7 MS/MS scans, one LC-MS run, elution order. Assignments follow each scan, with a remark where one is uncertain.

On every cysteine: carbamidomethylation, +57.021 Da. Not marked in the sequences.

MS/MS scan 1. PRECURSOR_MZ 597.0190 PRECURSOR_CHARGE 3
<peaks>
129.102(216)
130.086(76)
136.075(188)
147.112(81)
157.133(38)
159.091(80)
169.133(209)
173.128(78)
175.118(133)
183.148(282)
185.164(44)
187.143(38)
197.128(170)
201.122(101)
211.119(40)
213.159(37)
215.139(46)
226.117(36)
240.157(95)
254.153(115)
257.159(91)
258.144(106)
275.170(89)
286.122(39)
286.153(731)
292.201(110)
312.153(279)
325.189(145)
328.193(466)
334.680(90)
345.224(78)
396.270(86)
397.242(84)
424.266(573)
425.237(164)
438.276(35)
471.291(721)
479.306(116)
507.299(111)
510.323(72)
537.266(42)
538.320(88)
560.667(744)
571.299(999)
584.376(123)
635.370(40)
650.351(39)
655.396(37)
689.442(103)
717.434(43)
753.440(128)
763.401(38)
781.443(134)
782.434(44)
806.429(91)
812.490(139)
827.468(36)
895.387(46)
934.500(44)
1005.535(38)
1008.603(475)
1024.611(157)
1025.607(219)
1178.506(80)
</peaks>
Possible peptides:
1. ARPVM[Oxidation]PLPVDILPVQK | 0.99
Cleavages seen: 9 of 15
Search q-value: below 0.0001
Order not fixed by the main ion series: A1-V4, P8-V9, D10-I11, P13-V14
Fragment ions:
<peaks>
129.102(216) [y1-H2O]
130.086(76) [y1-NH3]
136.075(188) [n/a]
147.112(81) [y1]
157.133(38) [n/a]
159.091(80) [n/a]
169.133(209) [int. PV-CO]
173.128(78) [n/a]
175.118(133) [n/a]
183.148(282) [n/a]
185.164(44) [n/a]
187.143(38) [n/a]
197.128(170) [int. PV]
201.122(101) [n/a]
211.119(40) [b2-NH3]
213.159(37) [n/a]
215.139(46) [n/a]
226.117(36) [n/a]
240.157(95) [n/a]
254.153(115) [n/a]
257.159(91) [y2-H2O]
258.144(106) [y2-NH3]
275.170(89) [y2]
286.122(39) [n/a]
286.153(731) [b5(2+)]
292.201(110) [n/a]
312.153(279) [int. PVD]
325.189(145) [n/a]
328.193(466) [n/a]
334.680(90) [b6(2+)]
345.224(78) [n/a]
396.270(86) [a4]
397.242(84) [n/a]
424.266(573) [b4]
425.237(164) [int. LPVD]
438.276(35) [n/a]
471.291(721) [y4]
479.306(116) [n/a]
507.299(111) [b5-CH4SO]
510.323(72) [n/a]
537.266(42) [n/a]
538.320(88) [int. PVDIL]
560.667(744) [n/a]
571.299(999) [b5]
584.376(123) [y5]
635.370(40) [int. PLPVDI]
650.351(39) [n/a]
655.396(37) [n/a]
689.442(103) [n/a]
717.434(43) [b7-CH4SO]
753.440(128) [a7]
763.401(38) [n/a]
781.443(134) [b7]
782.434(44) [n/a]
806.429(91) [n/a]
812.490(139) [y7]
827.468(36) [n/a]
895.387(46) [n/a]
934.500(44) [n/a]
1005.535(38) [n/a]
1008.603(475) [y9]
1024.611(157) [n/a]
1025.607(219) [n/a]
1178.506(80) [n/a]
</peaks>

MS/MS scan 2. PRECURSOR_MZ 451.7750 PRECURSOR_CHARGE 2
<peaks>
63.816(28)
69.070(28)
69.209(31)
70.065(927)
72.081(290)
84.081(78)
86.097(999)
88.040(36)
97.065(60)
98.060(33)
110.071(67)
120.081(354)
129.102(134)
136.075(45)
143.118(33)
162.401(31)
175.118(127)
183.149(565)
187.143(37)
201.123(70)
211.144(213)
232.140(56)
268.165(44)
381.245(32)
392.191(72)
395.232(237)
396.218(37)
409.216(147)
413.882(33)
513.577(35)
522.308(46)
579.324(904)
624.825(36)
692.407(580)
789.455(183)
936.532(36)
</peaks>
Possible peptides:
1. IPLGIFSR | 0.99
Cleavages seen: 6 of 7
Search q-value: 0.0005
Order not fixed by the main ion series: F6-S7
Fragment ions:
<peaks>
63.816(28) [n/a]
69.070(28) [n/a]
69.209(31) [n/a]
70.065(927) [immonium P]
72.081(290) [n/a]
84.081(78) [n/a]
86.097(999) [immonium L/I]
88.040(36) [n/a]
97.065(60) [n/a]
98.060(33) [n/a]
110.071(67) [n/a]
120.081(354) [immonium F]
129.102(134) [n/a]
136.075(45) [n/a]
143.118(33) [n/a]
162.401(31) [n/a]
175.118(127) [y1]
183.149(565) [a2]
187.143(37) [n/a]
201.123(70) [n/a]
211.144(213) [b2]
232.140(56) [n/a]
268.165(44) [int. PLG]
381.245(32) [b4]
392.191(72) [y3-NH3]
395.232(237) [y7(2+)]
396.218(37) [n/a]
409.216(147) [y3]
413.882(33) [n/a]
513.577(35) [n/a]
522.308(46) [y4]
579.324(904) [y5]
624.825(36) [n/a]
692.407(580) [y6]
789.455(183) [y7]
936.532(36) [n/a]
</peaks>

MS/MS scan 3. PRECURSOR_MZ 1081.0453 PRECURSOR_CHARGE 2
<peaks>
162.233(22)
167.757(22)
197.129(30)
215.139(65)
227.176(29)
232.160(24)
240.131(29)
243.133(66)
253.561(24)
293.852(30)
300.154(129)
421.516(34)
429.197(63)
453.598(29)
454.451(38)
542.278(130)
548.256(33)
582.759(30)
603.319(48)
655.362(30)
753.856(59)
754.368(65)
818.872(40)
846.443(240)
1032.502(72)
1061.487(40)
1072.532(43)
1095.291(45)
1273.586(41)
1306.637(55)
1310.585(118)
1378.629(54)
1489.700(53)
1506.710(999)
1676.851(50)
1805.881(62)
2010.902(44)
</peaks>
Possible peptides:
1. ELLEGIPVYDADGNRVGESK | 0.90
Cleavages seen: 7 of 19
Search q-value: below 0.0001
Order not fixed by the main ion series: E1-L2, E4-G5, P7-V8, Y9-D10, A11-D12, G13-K20
Fragment ions:
<peaks>
162.233(22) [n/a]
167.757(22) [n/a]
197.129(30) [int. PV]
215.139(65) [a2]
227.176(29) [int. LL]
232.160(24) [n/a]
240.131(29) [n/a]
243.133(66) [b2]
253.561(24) [n/a]
293.852(30) [n/a]
300.154(129) [int. LEG]
421.516(34) [n/a]
429.197(63) [n/a]
453.598(29) [n/a]
454.451(38) [n/a]
542.278(130) [b5]
548.256(33) [n/a]
582.759(30) [n/a]
603.319(48) [n/a]
655.362(30) [b6]
753.856(59) [y14(2+)]
754.368(65) [n/a]
818.872(40) [n/a]
846.443(240) [y8]
1032.502(72) [y10]
1061.487(40) [n/a]
1072.532(43) [prec-NH3(2+)]
1095.291(45) [n/a]
1273.586(41) [n/a]
1306.637(55) [n/a]
1310.585(118) [y12]
1378.629(54) [n/a]
1489.700(53) [y14-NH3]
1506.710(999) [y14]
1676.851(50) [n/a]
1805.881(62) [y17]
2010.902(44) [n/a]
</peaks>

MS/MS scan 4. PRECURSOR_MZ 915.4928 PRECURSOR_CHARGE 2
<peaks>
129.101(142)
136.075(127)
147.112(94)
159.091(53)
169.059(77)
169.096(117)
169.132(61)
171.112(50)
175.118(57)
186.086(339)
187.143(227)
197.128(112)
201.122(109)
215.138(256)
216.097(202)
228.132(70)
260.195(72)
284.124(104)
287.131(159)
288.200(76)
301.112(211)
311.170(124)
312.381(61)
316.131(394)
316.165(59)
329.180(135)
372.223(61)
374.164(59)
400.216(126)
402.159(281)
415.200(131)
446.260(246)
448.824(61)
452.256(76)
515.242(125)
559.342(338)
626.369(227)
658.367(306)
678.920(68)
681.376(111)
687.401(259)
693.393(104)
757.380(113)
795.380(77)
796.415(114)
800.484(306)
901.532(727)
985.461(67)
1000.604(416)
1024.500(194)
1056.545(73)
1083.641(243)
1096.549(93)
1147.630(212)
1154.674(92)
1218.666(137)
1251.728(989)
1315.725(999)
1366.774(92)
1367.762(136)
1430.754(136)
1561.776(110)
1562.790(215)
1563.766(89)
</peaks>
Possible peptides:
1. ITNADPAM[Oxidation]VTIQLGELK | 0.90
Cleavages seen: 14 of 16
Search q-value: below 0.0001
Order not fixed by the main ion series: I1-T2, G14-E15
Fragment ions:
<peaks>
129.101(142) [y1-H2O]
136.075(127) [n/a]
147.112(94) [y1]
159.091(53) [n/a]
169.059(77) [n/a]
169.096(117) [int. PA]
169.132(61) [n/a]
171.112(50) [int. LG]
175.118(57) [n/a]
186.086(339) [int. NA]
187.143(227) [a2]
197.128(112) [b2-H2O]
201.122(109) [int. VT]
215.138(256) [b2]
216.097(202) [int. TN]
228.132(70) [n/a]
260.195(72) [y2]
284.124(104) [int. ADP]
287.131(159) [int. TNA]
288.200(76) [n/a]
301.112(211) [int. NAD]
311.170(124) [b3-H2O]
312.381(61) [n/a]
316.131(394) [int. PAM[Oxidation]]
316.165(59) [n/a]
329.180(135) [b3]
372.223(61) [a4]
374.164(59) [n/a]
400.216(126) [b4]
402.159(281) [int. TNAD]
415.200(131) [int. PAM[Oxidation]V]
446.260(246) [y4]
448.824(61) [n/a]
452.256(76) [n/a]
515.242(125) [b5]
559.342(338) [y5]
626.369(227) [y12-CH4SO(2+)]
658.367(306) [y12(2+)]
678.920(68) [n/a]
681.376(111) [n/a]
687.401(259) [y6]
693.393(104) [n/a]
757.380(113) [n/a]
795.380(77) [n/a]
796.415(114) [n/a]
800.484(306) [y7]
901.532(727) [y8]
985.461(67) [n/a]
1000.604(416) [y9]
1024.500(194) [n/a]
1056.545(73) [n/a]
1083.641(243) [y10-CH4SO]
1096.549(93) [n/a]
1147.630(212) [y10]
1154.674(92) [y11-CH4SO]
1218.666(137) [y11]
1251.728(989) [y12-CH4SO]
1315.725(999) [y12]
1366.774(92) [n/a]
1367.762(136) [n/a]
1430.754(136) [y13]
1561.776(110) [n/a]
1562.790(215) [n/a]
1563.766(89) [n/a]
</peaks>

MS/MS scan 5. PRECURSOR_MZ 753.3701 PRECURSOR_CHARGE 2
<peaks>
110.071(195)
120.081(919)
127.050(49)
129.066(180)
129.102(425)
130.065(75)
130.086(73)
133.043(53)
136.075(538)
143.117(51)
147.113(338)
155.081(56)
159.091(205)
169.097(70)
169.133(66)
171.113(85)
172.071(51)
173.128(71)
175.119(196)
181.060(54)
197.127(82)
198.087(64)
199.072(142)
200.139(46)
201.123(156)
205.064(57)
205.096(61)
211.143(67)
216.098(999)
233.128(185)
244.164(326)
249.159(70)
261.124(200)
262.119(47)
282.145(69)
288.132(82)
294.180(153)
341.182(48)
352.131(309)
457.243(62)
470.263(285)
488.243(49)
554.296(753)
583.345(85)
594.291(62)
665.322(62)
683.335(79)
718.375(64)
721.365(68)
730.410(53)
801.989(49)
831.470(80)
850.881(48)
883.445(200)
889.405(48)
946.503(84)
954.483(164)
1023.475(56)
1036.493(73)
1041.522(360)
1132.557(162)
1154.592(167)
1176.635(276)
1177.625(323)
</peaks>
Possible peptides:
1. FGM[Oxidation]LSASLEPYFK | 0.99
Cleavages seen: 10 of 12
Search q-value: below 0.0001
Order not fixed by the main ion series: F1-G2, S7-L8
Fragment ions:
<peaks>
110.071(195) [n/a]
120.081(919) [immonium F]
127.050(49) [n/a]
129.066(180) [n/a]
129.102(425) [y1-H2O]
130.065(75) [n/a]
130.086(73) [y1-NH3]
133.043(53) [n/a]
136.075(538) [immonium Y]
143.117(51) [n/a]
147.113(338) [y1]
155.081(56) [n/a]
159.091(205) [n/a]
169.097(70) [n/a]
169.133(66) [n/a]
171.113(85) [n/a]
172.071(51) [n/a]
173.128(71) [n/a]
175.119(196) [n/a]
181.060(54) [n/a]
197.127(82) [n/a]
198.087(64) [n/a]
199.072(142) [n/a]
200.139(46) [n/a]
201.123(156) [n/a]
205.064(57) [n/a]
205.096(61) [b2]
211.143(67) [n/a]
216.098(999) [n/a]
233.128(185) [n/a]
244.164(326) [n/a]
249.159(70) [n/a]
261.124(200) [n/a]
262.119(47) [n/a]
282.145(69) [n/a]
288.132(82) [b3-CH4SO]
294.180(153) [y2]
341.182(48) [n/a]
352.131(309) [b3]
457.243(62) [y3]
470.263(285) [n/a]
488.243(49) [n/a]
554.296(753) [y4]
583.345(85) [n/a]
594.291(62) [n/a]
665.322(62) [y5-H2O]
683.335(79) [y5]
718.375(64) [n/a]
721.365(68) [prec-CH4SO(2+)]
730.410(53) [n/a]
801.989(49) [n/a]
831.470(80) [n/a]
850.881(48) [n/a]
883.445(200) [y7]
889.405(48) [n/a]
946.503(84) [n/a]
954.483(164) [y8]
1023.475(56) [n/a]
1036.493(73) [n/a]
1041.522(360) [y9]
1132.557(162) [n/a]
1154.592(167) [y10]
1176.635(276) [n/a]
1177.625(323) [n/a]
</peaks>

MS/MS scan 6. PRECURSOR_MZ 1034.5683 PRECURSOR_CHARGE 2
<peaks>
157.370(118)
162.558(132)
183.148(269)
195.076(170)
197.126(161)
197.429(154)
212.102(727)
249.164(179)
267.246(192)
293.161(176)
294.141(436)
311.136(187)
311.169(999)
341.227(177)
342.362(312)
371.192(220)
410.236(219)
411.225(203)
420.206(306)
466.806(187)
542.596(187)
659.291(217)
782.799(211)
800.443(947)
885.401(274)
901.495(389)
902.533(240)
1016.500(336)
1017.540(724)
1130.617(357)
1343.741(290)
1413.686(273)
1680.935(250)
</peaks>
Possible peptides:
1. NPVVDSLTIIDTPGILSGEK | 0.90
Cleavages seen: 7 of 19
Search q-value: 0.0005
Order not fixed by the main ion series: N1-P2, D5-L7, T8-D11, P13-L16, S17-K20
Fragment ions:
<peaks>
157.370(118) [n/a]
162.558(132) [n/a]
183.148(269) [n/a]
195.076(170) [b2-NH3]
197.126(161) [int. PV]
197.429(154) [n/a]
212.102(727) [b2]
249.164(179) [n/a]
267.246(192) [n/a]
293.161(176) [b3-H2O]
294.141(436) [b3-NH3]
311.136(187) [n/a]
311.169(999) [b3]
341.227(177) [n/a]
342.362(312) [n/a]
371.192(220) [n/a]
410.236(219) [b4]
411.225(203) [n/a]
420.206(306) [y4]
466.806(187) [n/a]
542.596(187) [n/a]
659.291(217) [n/a]
782.799(211) [n/a]
800.443(947) [y8]
885.401(274) [n/a]
901.495(389) [y9]
902.533(240) [n/a]
1016.500(336) [n/a]
1017.540(724) [n/a]
1130.617(357) [n/a]
1343.741(290) [y13]
1413.686(273) [n/a]
1680.935(250) [n/a]
</peaks>

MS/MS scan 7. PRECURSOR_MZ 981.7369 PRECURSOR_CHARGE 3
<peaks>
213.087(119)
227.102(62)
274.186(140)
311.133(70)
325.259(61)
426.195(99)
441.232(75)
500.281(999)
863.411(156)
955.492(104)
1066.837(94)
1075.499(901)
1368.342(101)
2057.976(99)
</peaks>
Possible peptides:
1. DGNEYDGWCWPGSSAWPDFTDPEVR | 0.60
2. something unlisted | 0.40
Fragment ions:
<peaks>
213.087(119) [int. PD]
227.102(62) [int. PE]
274.186(140) [y2]
311.133(70) [n/a]
325.259(61) [n/a]
426.195(99) [n/a]
441.232(75) [n/a]
500.281(999) [y4]
863.411(156) [y7]
955.492(104) [n/a]
1066.837(94) [n/a]
1075.499(901) [y9]
1368.342(101) [n/a]
2057.976(99) [n/a]
</peaks>

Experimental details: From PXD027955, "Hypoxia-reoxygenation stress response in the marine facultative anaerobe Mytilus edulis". Taxonomy: Mytilus edulis. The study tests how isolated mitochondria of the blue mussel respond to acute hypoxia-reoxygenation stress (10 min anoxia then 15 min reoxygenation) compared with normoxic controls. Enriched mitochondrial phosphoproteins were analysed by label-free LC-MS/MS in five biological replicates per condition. Sample conditions: material: digestive gland mitochondria; extract: phosphoprotein enrichment; treatment: hypoxia-reoxygenation (10 min anoxia, 15 min reoxygenation). The peptides come from proteins digested with trypsin. Data acquired on Q Exactive.